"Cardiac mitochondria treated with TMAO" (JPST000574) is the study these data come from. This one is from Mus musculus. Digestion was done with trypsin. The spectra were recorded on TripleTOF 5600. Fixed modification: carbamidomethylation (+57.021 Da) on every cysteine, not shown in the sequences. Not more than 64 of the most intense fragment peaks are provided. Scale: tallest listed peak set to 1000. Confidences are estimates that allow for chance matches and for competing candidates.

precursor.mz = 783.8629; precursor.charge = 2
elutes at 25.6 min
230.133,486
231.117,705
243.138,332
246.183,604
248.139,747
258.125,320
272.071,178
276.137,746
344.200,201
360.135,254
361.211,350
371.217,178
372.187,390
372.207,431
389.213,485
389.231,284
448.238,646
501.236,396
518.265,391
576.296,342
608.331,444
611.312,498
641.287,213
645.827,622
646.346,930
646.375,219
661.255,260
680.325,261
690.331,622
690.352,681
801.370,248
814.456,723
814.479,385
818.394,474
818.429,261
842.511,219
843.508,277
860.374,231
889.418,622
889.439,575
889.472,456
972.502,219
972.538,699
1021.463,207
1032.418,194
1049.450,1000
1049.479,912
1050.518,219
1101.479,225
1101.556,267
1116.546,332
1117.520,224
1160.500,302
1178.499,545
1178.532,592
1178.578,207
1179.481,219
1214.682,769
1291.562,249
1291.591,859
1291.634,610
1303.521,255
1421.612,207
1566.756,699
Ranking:
- QFLECAQNQSDVK (very high)
PTMs: only the fixed ones
Formula: C65H103N19O24S
Matched intensity: 41%
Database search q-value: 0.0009
Measured neutral mass: 1565.711 Da
Order taken from the database: Q1-F2, V12-K13
Fragment assignments: 1049.479 [y9]; 1291.591 [y11]; 248.139 [a2]; 276.137 [b2]; 690.352 [y6]; 448.238 [y4]; 246.183 [y2]; 889.439 [y8]; 1178.499 [y10]; 389.213 [b3]; 818.394 [y7]; 501.236 [b4-NH3]; 518.265 [b4]; 372.187 [b3-NH3]; 361.211 [y3]; 576.296 [y5]; 258.125 [b2-H2O]; 1160.500 [y10-H2O]; 661.255 [b5-NH3]; 1303.521 [b11-H2O]; 360.135 [int. CAQ]; 801.370 [y7-NH3]; 860.374 [b7-NH3]; 1101.479 [b9-H2O]; 1421.612 [y12-NH3]